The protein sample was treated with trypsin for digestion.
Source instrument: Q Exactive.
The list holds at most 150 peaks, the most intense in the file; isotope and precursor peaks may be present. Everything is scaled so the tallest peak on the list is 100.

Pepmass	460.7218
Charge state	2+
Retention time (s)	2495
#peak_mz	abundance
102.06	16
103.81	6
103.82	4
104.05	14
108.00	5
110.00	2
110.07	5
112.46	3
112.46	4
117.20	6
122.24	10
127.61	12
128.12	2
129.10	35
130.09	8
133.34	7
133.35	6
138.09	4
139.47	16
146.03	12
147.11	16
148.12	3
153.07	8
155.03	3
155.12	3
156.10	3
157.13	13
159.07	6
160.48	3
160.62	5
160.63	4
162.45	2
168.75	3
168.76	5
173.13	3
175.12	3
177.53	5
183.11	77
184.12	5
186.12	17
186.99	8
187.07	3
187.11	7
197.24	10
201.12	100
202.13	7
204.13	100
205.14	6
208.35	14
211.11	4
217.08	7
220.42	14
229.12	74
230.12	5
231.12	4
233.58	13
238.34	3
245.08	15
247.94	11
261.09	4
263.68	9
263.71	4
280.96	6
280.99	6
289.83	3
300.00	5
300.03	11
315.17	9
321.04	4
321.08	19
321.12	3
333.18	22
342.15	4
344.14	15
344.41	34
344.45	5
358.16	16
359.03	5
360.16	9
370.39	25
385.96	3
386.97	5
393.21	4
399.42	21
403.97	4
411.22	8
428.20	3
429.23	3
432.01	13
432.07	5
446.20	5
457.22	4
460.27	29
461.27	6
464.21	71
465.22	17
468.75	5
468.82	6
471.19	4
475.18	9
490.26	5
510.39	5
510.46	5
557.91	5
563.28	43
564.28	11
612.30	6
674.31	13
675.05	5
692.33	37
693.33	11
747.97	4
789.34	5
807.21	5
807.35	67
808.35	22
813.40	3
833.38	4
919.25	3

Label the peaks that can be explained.
a_2 at 201.12, y_2 at 204.13, b_2 at 229.12, y_4 at 464.21, y_7 at 807.35, y_5 at 563.28, y_6 at 692.33, y_1-H2O at 129.10, y_7 13C at 808.35, y_3 at 333.18, y_2-H2O at 186.12, y_4 13C at 465.22, imm. E at 102.06, y_1 at 147.11, b_3 at 358.16, DE internal at 245.08, DEV internal at 344.14, imm. M at 104.05, y_6-H2O at 674.31, y_6 13C at 693.33, y_5 13C at 564.28, y_3-H2O at 315.17, EVM internal at 360.16, DEVM internal at 475.18, y_1-NH3 at 130.09, y_2-NH3 at 187.11, DE-CO internal at 217.08, a_2 13C at 202.13, y_2 13C at 205.14, EG-CO internal at 159.07, y_7-H2O at 789.34, y_4-H2O at 446.20, b_2 13C at 230.12, VM internal at 231.12, b_2-H2O at 211.11, ME internal at 261.09, b_4 at 457.22, a_4 at 429.23, EG internal at 187.07, y_1 13C at 148.12

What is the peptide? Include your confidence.
LDEVMEGK
Probability correct: 99%

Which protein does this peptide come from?
Peptide chain release factor 1 (prfA, P0A7I2, Escherichia coli), residues 329 to 336.

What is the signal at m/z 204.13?
The ion y_2 gives the peak at m/z 204.13; it corresponds to the last 2 residues (GK), charge 1+.

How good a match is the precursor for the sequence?
The calculated value is m/z 460.7233, and the resulting error is -3.3 ppm.

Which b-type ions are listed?
b2, b3 and b4.